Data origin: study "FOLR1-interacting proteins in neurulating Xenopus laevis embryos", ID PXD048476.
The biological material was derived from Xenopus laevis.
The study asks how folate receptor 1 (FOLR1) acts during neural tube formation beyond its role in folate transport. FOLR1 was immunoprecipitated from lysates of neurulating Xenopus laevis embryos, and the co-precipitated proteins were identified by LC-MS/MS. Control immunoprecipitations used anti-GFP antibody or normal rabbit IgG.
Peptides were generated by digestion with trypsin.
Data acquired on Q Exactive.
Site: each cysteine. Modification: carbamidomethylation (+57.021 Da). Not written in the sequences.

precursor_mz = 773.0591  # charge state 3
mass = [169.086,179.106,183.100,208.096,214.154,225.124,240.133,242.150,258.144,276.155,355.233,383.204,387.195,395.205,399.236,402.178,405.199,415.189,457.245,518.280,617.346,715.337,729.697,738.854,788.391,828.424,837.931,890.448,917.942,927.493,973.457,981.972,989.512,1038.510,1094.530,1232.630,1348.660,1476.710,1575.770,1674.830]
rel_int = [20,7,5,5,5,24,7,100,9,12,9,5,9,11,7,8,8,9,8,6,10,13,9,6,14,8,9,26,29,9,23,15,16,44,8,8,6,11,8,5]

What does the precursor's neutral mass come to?
The m/z less the proton mass (1.00728), all multiplied by 3, is 2316.155 Da.

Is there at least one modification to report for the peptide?
Nope.

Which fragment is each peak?
y2 276.155
y3 405.199
y4 518.280
y5 617.346
y8 890.448
y9 989.512
y11 1232.630
y13 1476.710
y13^2 738.854
y14 1575.770
y14^2 788.391
y15 1674.830
y15^2 837.931
y16^2 917.942
y17^2 981.972
y18^2 1038.510
b2 242.150
b3 355.233
y2-H2O 258.144
y6-NH3 715.337
y17-NH3^2 973.457
b2-NH3 225.124
a2 214.154
internal-IQC 402.178

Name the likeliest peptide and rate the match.
1. LQIQCVVEDDKVGTDVLEEK (firm)

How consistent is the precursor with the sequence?
The deviation from the calculated m/z of 773.0579 is +1.5 ppm.

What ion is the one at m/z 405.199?
m/z 405.199 is due to y3, that is, the last 3 residues (EEK), charge 1+.

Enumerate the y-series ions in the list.
y2, y3, y4, y5, y8, y9, y11, y13, y14, y15, y16, y17 and y18.

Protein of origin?
Elongation factor 1-beta (eef1b, P30151), residues 189 to 208 (not unique: other genes encoding it, 2).